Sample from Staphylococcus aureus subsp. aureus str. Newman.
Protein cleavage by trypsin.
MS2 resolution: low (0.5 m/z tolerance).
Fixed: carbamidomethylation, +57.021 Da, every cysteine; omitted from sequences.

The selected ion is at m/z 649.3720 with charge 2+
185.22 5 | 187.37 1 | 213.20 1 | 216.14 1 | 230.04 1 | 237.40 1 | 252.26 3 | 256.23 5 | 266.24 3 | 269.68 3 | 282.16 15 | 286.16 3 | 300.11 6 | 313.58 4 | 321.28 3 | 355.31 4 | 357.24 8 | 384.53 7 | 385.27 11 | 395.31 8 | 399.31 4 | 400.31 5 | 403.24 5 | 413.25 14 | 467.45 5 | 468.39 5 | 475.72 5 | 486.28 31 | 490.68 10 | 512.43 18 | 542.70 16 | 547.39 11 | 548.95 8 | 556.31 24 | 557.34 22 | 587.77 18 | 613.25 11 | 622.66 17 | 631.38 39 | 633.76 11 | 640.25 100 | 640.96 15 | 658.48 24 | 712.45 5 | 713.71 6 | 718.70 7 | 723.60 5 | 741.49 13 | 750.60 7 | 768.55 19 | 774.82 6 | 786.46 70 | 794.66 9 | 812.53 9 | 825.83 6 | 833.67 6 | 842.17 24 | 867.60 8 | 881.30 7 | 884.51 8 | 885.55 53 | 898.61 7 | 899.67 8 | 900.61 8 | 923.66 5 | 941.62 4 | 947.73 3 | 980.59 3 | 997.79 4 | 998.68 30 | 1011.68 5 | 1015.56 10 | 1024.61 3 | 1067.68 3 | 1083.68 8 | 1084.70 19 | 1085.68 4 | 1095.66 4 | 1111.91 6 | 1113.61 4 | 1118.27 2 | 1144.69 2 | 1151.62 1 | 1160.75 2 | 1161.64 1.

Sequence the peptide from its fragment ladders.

The precursor at m/z 649.3720 with charge 2+ has a neutral mass of 1296.729 Da.

y fragments, read from the C-terminus, starting with one water and one proton (19.018):
y? 185.22: +166.20 = a gap of unknown composition
y? 256.23: +71.01 = A
y? 357.24: +101.01 = T
y? 486.28: +129.04 = E
y? 557.34: +71.06 = A
y? 658.48: +101.14 = T
y? 786.46: +127.98 = K/Q
y? 885.55: +99.09 = V
y? 998.68: +113.13 = L/I
MH+ - last y ion: 299.06 = a gap (could be L/I + W, in either order)

b series, read from the N-terminus, starting from a proton (1.007):
b? 300.11: +299.10 = a gap (could be L/I + W, in either order)
b? 413.25: +113.14 = L/I
b? 512.43: +99.18 = V
b? 741.49: +229.06 = a gap (could be D + N, or K/Q + T, in either order)
b? 812.53: +71.04 = A
b? 941.62: +129.09 = E
b? 1113.61: +171.99 = a gap (could be A + T, or D + G, in either order)
Beyond the last b ion, up to the whole peptide (MH+, less water): 166.12 = a gap of unknown composition

That gives [299.10 Da]LV(K/Q)TAETA[166.20 Da]; these steps do not settle the rest. Each L may be isoleucine.

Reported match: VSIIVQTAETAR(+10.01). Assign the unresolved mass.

VSI weighs 299.185, for the gap of 299.10.
R(+10.01) weighs 166.109, for the gap of 166.20.
The peptide's calculated mass is 1296.728 Da.

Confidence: 0.99
Peak assignments: {"y1+": 185.22, "y2+": 256.23, "b3-H2O+": 282.16, "b3+": 300.11, "y3+": 357.24, "b4-H2O+": 395.31, "b4+": 413.25, "y4-H2O+": 468.39, "y4+": 486.28, "b5+": 512.43, "y10-H2O++": 547.39, "y10++": 556.31, "y5+": 557.34, "precursor-H2O++": 640.25, "y6+": 658.48, "b7-H2O+": 723.60, "b7+": 741.49, "y7+": 786.46, "b8+": 812.53, "y8-H2O+": 867.60, "y8+": 885.55, "b9-H2O+": 923.66, "b9+": 941.62, "y9-H2O+": 980.59, "y9+": 998.68, "b10-H2O+": 1024.61, "b11-H2O+": 1095.66, "b11+": 1113.61}